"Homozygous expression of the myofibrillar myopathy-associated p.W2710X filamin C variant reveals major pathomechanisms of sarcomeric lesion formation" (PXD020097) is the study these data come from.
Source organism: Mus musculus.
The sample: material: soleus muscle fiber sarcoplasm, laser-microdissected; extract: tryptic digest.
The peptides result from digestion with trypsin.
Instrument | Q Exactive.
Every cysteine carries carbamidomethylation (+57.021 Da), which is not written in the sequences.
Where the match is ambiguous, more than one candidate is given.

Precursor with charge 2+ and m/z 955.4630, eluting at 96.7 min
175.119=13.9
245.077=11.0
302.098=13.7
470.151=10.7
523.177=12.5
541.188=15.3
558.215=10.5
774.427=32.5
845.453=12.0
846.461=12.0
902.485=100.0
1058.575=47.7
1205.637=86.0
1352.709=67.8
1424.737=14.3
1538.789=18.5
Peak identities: y1 = 175.119; y6 = 774.427; y8 = 902.485; y9 = 1058.575; y10 = 1205.637; y11 = 1352.709; b2 = 245.077; b3 = 302.098; b6 = 558.215; b5-NH3 = 470.151; b6-NH3 = 541.188
Proposed sequence: DEGANAFFK(fo)GAWSNVLR [0.90]
Theoretical neutral mass: 1908.9119 Da | Error: -0.2 ppm | Share of listed intensity explained: 86% | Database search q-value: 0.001 | Neutral mass: 1908.911 Da